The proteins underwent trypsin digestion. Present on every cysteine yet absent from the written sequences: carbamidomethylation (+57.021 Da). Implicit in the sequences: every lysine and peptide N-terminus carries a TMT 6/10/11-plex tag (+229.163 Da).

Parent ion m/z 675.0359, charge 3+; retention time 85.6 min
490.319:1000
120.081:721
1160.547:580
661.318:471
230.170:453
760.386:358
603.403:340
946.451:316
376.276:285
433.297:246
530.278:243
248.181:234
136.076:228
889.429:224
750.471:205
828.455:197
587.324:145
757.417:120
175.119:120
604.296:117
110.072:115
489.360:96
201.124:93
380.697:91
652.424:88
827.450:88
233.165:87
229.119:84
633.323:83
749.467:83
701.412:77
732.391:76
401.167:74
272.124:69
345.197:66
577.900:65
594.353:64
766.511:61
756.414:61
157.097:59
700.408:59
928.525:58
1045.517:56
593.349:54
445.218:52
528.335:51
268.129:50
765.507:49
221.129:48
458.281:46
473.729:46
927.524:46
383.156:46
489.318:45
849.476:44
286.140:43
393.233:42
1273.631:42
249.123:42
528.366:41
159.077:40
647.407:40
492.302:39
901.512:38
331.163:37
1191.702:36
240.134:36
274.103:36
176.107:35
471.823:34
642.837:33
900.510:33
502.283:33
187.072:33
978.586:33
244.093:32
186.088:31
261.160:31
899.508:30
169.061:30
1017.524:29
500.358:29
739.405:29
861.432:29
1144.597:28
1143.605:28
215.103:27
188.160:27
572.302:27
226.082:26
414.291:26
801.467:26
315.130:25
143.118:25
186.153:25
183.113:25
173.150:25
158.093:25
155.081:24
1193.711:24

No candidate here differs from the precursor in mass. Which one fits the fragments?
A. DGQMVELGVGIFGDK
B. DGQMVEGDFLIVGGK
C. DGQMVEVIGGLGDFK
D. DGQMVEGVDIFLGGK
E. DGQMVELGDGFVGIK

The peptide is DGQMVEGVDIFLGGK (D).

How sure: 0.99
Matched peaks: 376.276 y1; 433.297 y2; 490.319 y3; 603.403 y4; 750.471 y5; 978.586 y7; 345.197 b1; 530.278 b3; 661.318 b4; 760.386 b5; 889.429 b6; 946.451 b7; 1045.517 b8; 1160.547 b9; 1273.631 b10; 502.283 a3; 633.323 a4; 732.391 a5; 861.432 a6; 1017.524 a8; 157.097 int GV; 158.093 int GQ-CO; 159.077 int EG-CO; 169.061 int EG-H2O; 186.088 int GQ; 187.072 int EG; 201.124 int VE-CO; 215.103 int VD; 229.119 int VE; 233.165 int IF-CO; 261.160 int IF; 268.129 int VEG-H2O; 272.124 int GVD; 286.140 int VEG; 401.167 int EGVD; 120.081 imm F; 230.170 intact tag
Probably co-isolated: DIEIQANEILYIK (3+, m/z 674.06): 458.281 b2; 489.360 y2; 587.324 b3; 652.424 y3; 700.408 b4; 765.507 y4; 899.508 b6